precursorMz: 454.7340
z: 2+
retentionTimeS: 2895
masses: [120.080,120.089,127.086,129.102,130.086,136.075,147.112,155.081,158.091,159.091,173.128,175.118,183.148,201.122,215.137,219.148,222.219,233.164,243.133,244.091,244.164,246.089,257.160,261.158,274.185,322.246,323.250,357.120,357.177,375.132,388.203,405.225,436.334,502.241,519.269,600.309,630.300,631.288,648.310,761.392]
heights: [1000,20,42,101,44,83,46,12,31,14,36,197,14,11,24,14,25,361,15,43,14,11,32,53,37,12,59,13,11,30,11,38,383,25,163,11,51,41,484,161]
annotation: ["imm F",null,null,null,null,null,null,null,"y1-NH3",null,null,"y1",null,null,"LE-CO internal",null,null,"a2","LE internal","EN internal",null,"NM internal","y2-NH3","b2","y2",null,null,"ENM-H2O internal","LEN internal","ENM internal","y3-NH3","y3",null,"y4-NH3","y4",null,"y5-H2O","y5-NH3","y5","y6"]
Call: FLENMVR (very strong)
Modifications: none
Chemical formula: C40H65N11O11S
Theoretical neutral mass: 907.4586 Da
Mass error: -5.6 ppm
Share of listed intensity explained: 75%
Bond coverage: 6 of 6
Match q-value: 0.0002
Protein's organism: Mus musculus

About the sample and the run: Organism: Mus musculus. Sample details: material: male germ cells; fraction: fraction 4. The peptides result from digestion with trypsin. Spectra were acquired by HCD fragmentation; the instrument was Q Exactive HF.